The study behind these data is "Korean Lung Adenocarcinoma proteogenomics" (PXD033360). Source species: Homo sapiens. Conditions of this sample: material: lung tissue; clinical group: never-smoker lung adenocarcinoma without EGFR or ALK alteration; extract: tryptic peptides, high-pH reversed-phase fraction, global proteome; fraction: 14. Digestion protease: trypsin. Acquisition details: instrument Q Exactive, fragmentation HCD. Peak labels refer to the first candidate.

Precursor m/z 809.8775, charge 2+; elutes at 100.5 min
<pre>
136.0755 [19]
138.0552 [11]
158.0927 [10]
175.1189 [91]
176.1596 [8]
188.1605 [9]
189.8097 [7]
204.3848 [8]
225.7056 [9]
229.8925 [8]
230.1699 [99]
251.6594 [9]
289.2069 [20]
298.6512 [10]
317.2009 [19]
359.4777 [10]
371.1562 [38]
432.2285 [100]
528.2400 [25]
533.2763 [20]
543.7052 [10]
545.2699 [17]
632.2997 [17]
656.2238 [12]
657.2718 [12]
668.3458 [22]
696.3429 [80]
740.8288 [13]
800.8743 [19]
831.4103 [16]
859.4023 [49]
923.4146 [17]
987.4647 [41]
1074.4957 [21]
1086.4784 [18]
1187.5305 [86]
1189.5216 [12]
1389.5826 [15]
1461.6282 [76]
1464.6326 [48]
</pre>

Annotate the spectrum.
m/z 175.1189: y1 +R
m/z 545.2699: y5
m/z 632.2997: y6 +S
m/z 923.4146: y8 +YQ
m/z 1086.4784: y9 +Y
m/z 1187.5305: y10 +T
m/z 317.2009: b1 +[+229.1629]-S
m/z 432.2285: b2 +D
m/z 533.2763: b3 +T
m/z 696.3429: b4 +Y
m/z 859.4023: b5 +Y
m/z 987.4647: b6 +Q
m/z 1074.4957: b7 +S
m/z 158.0927: y1-NH3
m/z 528.2400: y5-NH3
m/z 289.2069: a1
m/z 668.3458: a4
m/z 831.4103: a5
m/z 800.8743: p-H2O++
m/z 371.1562: int. PTGD
m/z 136.0755: Imm-Y
m/z 230.1699: intact tag

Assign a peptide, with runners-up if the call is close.
[+229.1629]-SDTYYQSPTGDR
Certainty: secure, 99%
Other contenders: n/a